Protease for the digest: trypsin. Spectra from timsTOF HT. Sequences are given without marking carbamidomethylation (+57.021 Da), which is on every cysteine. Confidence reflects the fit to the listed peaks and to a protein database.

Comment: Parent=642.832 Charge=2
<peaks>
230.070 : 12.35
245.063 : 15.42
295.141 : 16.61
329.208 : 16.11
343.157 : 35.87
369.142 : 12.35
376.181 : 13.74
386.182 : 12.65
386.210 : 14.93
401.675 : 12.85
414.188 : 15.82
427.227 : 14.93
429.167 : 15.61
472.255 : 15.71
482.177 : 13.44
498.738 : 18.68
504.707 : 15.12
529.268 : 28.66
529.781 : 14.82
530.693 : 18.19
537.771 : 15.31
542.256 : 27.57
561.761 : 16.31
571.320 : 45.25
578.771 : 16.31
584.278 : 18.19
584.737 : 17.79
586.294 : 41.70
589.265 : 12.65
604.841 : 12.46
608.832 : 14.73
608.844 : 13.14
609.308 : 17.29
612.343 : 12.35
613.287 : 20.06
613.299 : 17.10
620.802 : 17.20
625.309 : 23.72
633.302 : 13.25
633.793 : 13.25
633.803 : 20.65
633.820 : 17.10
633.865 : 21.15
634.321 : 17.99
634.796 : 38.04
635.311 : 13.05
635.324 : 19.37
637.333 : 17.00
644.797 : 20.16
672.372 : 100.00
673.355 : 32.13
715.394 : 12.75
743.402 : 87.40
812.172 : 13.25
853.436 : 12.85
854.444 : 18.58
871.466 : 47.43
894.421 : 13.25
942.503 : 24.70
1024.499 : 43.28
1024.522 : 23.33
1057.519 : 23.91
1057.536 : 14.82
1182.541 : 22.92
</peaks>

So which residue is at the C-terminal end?
Lysine, written K.

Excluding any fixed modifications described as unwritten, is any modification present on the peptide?
No modifications to list.

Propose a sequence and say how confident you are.
#1 LNDAQAPKADNK - 99%

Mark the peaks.
376.181 is y3, 672.372 is y6, 743.402 is y7, 871.466 is y8, 942.503 is y9, 1057.519 is y10, 529.268 is y10^2+, 586.294 is y11^2+, 343.157 is b3, 542.256 is b5, 613.299 is b6, 1024.499 is b10, 853.436 is y8-H2O, 854.444 is y8-NH3, 427.227 is y8-H2O^2+, 633.820 is prec-H2O^2+, 634.321 is prec-NH3^2+

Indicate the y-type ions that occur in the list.
y3, y6, y7, y8, y9, y10 and y11.

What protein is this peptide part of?
Immunoglobulin G-binding protein A (spa, P38507, Staphylococcus aureus), residues 262 to 273.

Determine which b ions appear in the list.
b3, b5, b6 and b10.